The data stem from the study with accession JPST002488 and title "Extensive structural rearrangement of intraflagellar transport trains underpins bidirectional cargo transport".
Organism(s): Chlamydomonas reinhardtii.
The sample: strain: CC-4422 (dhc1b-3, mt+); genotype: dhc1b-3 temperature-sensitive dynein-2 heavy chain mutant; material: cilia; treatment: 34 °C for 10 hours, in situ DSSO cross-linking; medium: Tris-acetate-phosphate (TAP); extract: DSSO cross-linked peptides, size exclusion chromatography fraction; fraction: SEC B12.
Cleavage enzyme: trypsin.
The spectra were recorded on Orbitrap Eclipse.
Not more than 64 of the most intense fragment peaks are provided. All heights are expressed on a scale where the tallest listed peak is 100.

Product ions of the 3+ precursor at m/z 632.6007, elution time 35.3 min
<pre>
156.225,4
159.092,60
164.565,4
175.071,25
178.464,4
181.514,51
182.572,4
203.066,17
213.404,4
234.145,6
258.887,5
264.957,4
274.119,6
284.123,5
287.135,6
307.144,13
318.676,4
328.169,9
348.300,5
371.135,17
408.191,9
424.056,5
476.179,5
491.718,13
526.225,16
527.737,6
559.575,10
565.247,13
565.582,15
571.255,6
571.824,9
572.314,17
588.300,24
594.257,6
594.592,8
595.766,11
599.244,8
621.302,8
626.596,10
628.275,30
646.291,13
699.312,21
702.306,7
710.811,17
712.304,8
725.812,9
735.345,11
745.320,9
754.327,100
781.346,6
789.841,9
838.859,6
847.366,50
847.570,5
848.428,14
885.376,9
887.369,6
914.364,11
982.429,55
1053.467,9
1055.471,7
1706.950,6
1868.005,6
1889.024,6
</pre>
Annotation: 307.144 [y2 +C[Carbamidomethyl]K] | 408.191 [y3 +T] | 571.255 [y4 +Y] | 628.275 [y5 +G] | 699.312 [y6 +A] | 885.376 [y8 +GE] | 982.429 [y9 +P] | 491.718 [y9^2] | 1053.467 [y10 +A] | 595.766 [y11^2 +H] | 646.291 [y12^2 +T] | 710.811 [y13^2 +E] | 754.327 [y14^2 +S] | 847.366 [y15^2 +W] | 565.247 [y15^3] | 594.257 [y16^3 +S] | 203.066 [b2 +DS] | 476.179 [b4 +WS] | 914.364 [b8] | 599.244 [b11^2 +PGE] | 745.320 [y14-H2O^2] | 838.859 [y15-NH3^2] | 371.135 [b3-H2O] | 175.071 [a2] | 626.596 [precursor-H2O^3] | 274.119 [internal-SW] | 284.123 [internal-PGE] | 159.092 [W immonium] | 565.582 [y15^3 iso1] | 594.592 [y16^3 iso1]
Best match: DSWSETHAPGEAGYTC[Carbamidomethyl]K
Match probability: 99%
Could also be: none found
PTMs: carbamidomethylation on C16; Calculated mass: 1894.7792 Da; Mass error: +0.6 ppm; Share of listed intensity explained: 65%; Bond coverage: 14 of 16; Species: Chlamydomonas reinhardtii; Stretches of unproven order: G10-E11, C16-K17